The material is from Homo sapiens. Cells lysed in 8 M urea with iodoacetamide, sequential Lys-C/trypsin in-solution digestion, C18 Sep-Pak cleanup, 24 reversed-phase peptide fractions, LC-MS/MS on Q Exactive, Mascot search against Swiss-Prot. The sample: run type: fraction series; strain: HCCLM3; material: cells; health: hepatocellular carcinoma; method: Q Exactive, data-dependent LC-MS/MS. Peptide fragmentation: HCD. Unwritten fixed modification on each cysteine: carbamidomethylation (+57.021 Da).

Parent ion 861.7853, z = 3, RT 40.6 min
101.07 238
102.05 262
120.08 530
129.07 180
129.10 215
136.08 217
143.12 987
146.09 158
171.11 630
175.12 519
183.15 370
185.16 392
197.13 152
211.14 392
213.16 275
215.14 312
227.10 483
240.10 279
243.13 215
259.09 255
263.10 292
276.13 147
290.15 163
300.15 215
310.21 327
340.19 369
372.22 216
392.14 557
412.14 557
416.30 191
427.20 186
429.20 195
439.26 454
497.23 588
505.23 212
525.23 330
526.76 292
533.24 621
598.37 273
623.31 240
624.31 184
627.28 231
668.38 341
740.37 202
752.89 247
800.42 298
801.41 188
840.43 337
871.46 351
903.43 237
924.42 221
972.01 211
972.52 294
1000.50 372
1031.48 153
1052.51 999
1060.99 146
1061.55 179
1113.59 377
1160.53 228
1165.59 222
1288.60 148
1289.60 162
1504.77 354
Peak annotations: 175.12 y1 +R, 416.30 y3 +LK, 668.38 y5 +HD, 840.43 y7 +GD, 1052.51 y9 +PD, 526.76 y9 2+, 1165.59 y10 +L, 1504.77 y13 +PEI, 752.89 y13 2+, 972.01 y17 2+, 240.10 b2-NH3, 412.14 b4-NH3, 525.23 b5-NH3, 623.31 b6-H2O, 1061.55 b10-H2O, 101.07 a1, 310.21 internal-IVP, 340.19 internal-PEI, 439.26 internal-PIVE, 102.05 immonium E, 972.52 y17 2+ iso1
Leading candidate: QQN[Deamidated]GIVPIVEPEILPDGDHDLKR [moderate, 75%]; else QQ[Deamidated]NGIVPIVEPEILPDGDHDLKR [very low, 15%]
The peaks do not settle the modification site.
Probably mixed in: AVEEFQSCLNLQEQYLEAHDR (3+, m/z 860.40): 171.11 b2, 290.15 y2, 300.15 b3, 427.20 y3, 627.28 y5, 740.37 y6, 903.43 y7, 1160.53 y9